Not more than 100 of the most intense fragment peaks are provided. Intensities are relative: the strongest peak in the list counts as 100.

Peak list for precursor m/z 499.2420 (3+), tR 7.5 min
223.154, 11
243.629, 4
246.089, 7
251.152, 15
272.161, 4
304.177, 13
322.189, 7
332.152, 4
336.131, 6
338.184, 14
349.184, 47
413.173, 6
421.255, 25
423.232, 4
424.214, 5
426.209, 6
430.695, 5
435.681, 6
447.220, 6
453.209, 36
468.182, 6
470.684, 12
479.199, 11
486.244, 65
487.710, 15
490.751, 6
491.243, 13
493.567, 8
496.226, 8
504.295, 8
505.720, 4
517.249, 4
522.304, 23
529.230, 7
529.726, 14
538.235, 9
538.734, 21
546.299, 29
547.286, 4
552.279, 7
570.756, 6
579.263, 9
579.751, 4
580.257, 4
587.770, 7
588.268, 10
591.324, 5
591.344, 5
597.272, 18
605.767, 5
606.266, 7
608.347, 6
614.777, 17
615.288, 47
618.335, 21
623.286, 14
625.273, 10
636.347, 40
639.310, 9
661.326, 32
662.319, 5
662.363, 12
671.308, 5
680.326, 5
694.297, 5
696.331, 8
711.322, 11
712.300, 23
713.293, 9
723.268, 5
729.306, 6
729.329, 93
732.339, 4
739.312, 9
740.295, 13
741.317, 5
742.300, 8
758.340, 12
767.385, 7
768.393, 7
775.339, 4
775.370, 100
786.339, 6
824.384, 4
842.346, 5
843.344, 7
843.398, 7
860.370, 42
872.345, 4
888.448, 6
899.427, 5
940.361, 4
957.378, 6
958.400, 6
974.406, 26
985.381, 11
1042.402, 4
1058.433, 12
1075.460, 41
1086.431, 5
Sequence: HIAVTNMNEHSSR
Probability correct: 99%
PTMs: none; Calculated monoisotopic mass: 1494.6998 Da; Intensity explained: 56%; Observed mass: 1494.704 Da
Peak assignments: y6 729.329, y4 486.244, y5 615.288, y3 349.184, y7 860.370, y9 1075.460, b6 636.347, y8 974.406, b4 421.255, b5 522.304, y6-NH3 712.300, b6-H2O 618.335, y5-H2O 597.272, y11-NH3(2+) 614.777, b2 251.152, y8(2+) 487.710, y11(2+) 623.286, y9-NH3(2+) 529.726, b3-H2O 304.177, y9-NH3 1058.433, a2 223.154, y8-NH3(2+) 479.199, y6-H2O 711.322, y9(2+) 538.235, y10-NH3(2+) 579.263, precursor-NH3(3+) 493.567, b5-H2O 504.295, b7 767.385, int(NM) 246.089, b3 322.189, y9-H2O(2+) 529.230, y10(2+) 587.770, y7-NH3 843.344, int(NEHS) 468.182, y8-NH3 957.378, y12-NH3(2+) 671.308, y7(2+) 430.695, int(AVT) 272.161, y4(2+) 243.629

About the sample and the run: This sample is of Adineta vaga origin. Recorded for this sample: material: whole animal soluble protein extract. Proteolysis: trypsin. Data were collected on timsTOF Pro.